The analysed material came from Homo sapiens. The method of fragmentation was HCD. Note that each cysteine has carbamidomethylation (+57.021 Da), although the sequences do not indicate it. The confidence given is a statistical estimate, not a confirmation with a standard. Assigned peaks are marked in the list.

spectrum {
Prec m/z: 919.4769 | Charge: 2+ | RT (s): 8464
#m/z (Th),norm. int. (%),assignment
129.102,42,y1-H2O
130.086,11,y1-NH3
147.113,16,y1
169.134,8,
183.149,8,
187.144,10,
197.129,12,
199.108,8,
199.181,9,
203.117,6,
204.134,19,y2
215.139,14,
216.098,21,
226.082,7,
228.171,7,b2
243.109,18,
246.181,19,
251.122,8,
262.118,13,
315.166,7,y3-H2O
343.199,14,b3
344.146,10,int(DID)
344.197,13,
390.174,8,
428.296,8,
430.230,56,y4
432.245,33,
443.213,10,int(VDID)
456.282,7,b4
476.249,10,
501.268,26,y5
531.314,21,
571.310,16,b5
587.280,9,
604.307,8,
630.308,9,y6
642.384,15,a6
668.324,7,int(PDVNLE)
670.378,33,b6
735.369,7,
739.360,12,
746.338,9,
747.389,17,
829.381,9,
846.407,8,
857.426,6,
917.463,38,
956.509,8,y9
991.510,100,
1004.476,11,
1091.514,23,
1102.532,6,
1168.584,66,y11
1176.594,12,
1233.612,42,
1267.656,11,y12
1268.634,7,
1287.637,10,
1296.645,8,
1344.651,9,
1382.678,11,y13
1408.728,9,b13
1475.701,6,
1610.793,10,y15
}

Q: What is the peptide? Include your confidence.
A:
- KVDIDVPDVNLEAPEGK, 0.90

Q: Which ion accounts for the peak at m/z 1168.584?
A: m/z 1168.584 is labelled y11, which refers to the last 11 residues (PDVNLEAPEGK), charge 1+.

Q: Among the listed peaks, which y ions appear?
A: y1, y2, y4, y5, y6, y9, y11, y12, y13 and y15.